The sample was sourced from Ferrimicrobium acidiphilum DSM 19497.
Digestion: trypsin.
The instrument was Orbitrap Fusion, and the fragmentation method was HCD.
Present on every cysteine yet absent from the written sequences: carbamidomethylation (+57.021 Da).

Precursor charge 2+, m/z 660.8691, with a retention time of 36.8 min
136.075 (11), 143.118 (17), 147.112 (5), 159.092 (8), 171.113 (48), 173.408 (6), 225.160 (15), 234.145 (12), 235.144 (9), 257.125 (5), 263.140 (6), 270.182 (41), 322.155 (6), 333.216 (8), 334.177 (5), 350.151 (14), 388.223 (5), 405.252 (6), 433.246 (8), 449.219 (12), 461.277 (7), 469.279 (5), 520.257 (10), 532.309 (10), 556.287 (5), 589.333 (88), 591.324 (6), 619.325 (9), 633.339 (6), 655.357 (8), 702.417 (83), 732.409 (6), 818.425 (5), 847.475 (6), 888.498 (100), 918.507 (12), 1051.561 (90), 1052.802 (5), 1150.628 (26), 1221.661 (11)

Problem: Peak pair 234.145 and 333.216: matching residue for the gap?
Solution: The step is 99.071; valine (V) has residue mass 99.068 and matches it.

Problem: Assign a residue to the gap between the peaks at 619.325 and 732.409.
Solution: The gap amounts to 113.084; the matching residue is leucine or isoleucine (L/I) at residue mass 113.084.

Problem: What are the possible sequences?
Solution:
1) VAVYWLGAQVSK - 0.99

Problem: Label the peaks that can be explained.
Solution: {"y8": 888.498, "y9": 1051.561, "y6": 589.333, "y7": 702.417, "b2": 171.113, "b3": 270.182, "y10": 1150.628, "a2": 143.118, "int. YW": 350.151, "y2": 234.145, "int. VYW": 449.219, "Y immonium": 136.075, "y11": 1221.661, "int. AVYW": 520.257, "y5": 532.309, "int. VY-CO": 235.144, "b5": 619.325, "W immonium": 159.092, "y3": 333.216, "b4": 433.246, "y4": 461.277, "a4": 405.252, "int. VY": 263.140, "int. YW-CO": 322.155, "b6": 732.409, "int. AVY": 334.177, "int. GAQ": 257.125, "y1": 147.112}

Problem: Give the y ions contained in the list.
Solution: y1, y2, y3, y4, y5, y6, y7, y8, y9, y10 and y11.

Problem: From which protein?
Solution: Acyl-homoserine lactone acylase QuiP (quiP, A0A0D8FX35), residues 420 to 431.